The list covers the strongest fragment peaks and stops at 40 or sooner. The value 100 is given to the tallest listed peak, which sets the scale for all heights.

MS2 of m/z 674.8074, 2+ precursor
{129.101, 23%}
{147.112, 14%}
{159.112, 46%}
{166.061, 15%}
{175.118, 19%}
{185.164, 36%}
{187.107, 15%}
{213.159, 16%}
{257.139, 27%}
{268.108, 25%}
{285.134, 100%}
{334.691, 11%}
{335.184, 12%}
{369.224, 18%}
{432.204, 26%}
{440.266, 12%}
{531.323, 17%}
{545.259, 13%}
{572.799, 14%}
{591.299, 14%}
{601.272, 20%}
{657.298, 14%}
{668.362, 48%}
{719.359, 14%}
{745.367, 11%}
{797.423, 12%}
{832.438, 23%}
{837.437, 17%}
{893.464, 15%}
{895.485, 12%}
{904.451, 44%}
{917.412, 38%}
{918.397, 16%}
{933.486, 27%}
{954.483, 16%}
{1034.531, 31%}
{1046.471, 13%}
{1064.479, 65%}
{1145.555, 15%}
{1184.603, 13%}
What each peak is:
- y1+, 147.112
- y6+, 745.367
- y8+, 917.412
- y9+, 1064.479
- y10++, 601.272
- b2+, 285.134
- b3+, 432.204
- y1-H2O+, 129.101
- y9-H2O+, 1046.471
- a2+, 257.139
Putative peptide: FHFGDSLC[Carbamidomethyl]THK
Est. probability: 99%
Mass error: -2.0 ppm
Matched intensity: 36%
Backbone bonds with an ion: 5 of 10
From protein: Mitochondrial-processing peptidase subunit beta (PMPCB, O75439)
Residues: 258-268
Organism: Homo sapiens
Neutral mass: 1347.600 Da
Probably mixed in: SVQTTLQTDEVK (2+), giving b2+ 187.107, y5+ 591.299, y6+ 719.359, y7+ 832.438, y8+ 933.486, y9+ 1034.531

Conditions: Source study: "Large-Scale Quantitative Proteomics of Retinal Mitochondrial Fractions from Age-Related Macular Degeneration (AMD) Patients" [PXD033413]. Species: Homo sapiens. Sample details: material: retinal pigment epithelium, organelle-enriched fraction; clinical group: early AMD (Minnesota Grading System stage 2). Proteolysis: trypsin. The mass spectrometer used for acquisition was Orbitrap Fusion Lumos.